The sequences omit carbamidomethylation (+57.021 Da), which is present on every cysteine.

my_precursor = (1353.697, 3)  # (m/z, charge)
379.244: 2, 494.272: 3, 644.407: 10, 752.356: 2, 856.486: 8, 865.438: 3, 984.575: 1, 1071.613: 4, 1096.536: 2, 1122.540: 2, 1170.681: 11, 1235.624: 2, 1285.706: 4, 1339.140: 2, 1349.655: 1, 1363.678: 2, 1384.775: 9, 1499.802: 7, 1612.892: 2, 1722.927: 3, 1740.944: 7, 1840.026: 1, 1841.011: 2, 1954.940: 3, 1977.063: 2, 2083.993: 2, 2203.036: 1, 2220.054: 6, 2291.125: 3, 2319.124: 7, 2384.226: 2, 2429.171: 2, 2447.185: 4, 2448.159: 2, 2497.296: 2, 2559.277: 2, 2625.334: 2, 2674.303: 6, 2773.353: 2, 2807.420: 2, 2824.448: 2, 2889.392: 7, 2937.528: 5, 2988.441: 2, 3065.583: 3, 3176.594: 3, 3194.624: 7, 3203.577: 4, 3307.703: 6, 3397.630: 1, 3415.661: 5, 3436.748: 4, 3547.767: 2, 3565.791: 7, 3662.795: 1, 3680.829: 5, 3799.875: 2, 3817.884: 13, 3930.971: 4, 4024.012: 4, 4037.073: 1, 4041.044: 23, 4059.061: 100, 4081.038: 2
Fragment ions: [(644.407, "y6+"), (856.486, "y8+"), (984.575, "y9+"), (1071.613, "y10+"), (1170.681, "y11+"), (1285.706, "y12+"), (1384.775, "y13+"), (1499.802, "y14+"), (1612.892, "y15+"), (1740.944, "y16+"), (1840.026, "y17+"), (1977.063, "y18+"), (2384.226, "y21+"), (2497.296, "y22+"), (2625.334, "y23+"), (2824.448, "y25+"), (2937.528, "y26+"), (3194.624, "y28+"), (3307.703, "y29+"), (3436.748, "y30+"), (3565.791, "y31+"), (3680.829, "y32+"), (3817.884, "y33+"), (3930.971, "y34+"), (379.244, "b3+"), (494.272, "b4+"), (752.356, "b6+"), (865.438, "b7+"), (1122.540, "b9+"), (1235.624, "b10+"), (1363.678, "b11+"), (1954.940, "b16+"), (2220.054, "b18+"), (2319.124, "b19+"), (2447.185, "b20+"), (2889.392, "b24+"), (2988.441, "b25+"), (3203.577, "b27+"), (3415.661, "b29+"), (1722.927, "y16-H2O+"), (2807.420, "y25-NH3+"), (3176.594, "y28-H2O+"), (3547.767, "y31-H2O+"), (3662.795, "y32-H2O+"), (3799.875, "y33-H2O+"), (2203.036, "b18-NH3+"), (2429.171, "b20-H2O+"), (3397.630, "b29-H2O+"), (2291.125, "a19+"), (4059.061, "precursor+")]
Candidate: KLHDEEIQELQAQIQEQHVQIDVDVSKPDLTAALR and a sodium ion in place of a proton (+21.982 Da), position not fixed by the fragments
How sure: 90%
Other contenders: none close
Source protein: Vimentin (Vim, P31000)
Residues: 236-270
Taxon: Rattus norvegicus

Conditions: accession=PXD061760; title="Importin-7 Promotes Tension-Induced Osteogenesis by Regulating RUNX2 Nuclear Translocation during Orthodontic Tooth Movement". Derived from Rattus norvegicus. The sample: material: bone marrow mesenchymal stem cells (lysate); pull-down: anti-IPO7 antibody; extract: immunoprecipitate. For digestion, trypsin was used. Instrument | Q Exactive. These are deconvoluted peaks, so an ion of higher charge, the precursor included, can appear at its 1+ m/z.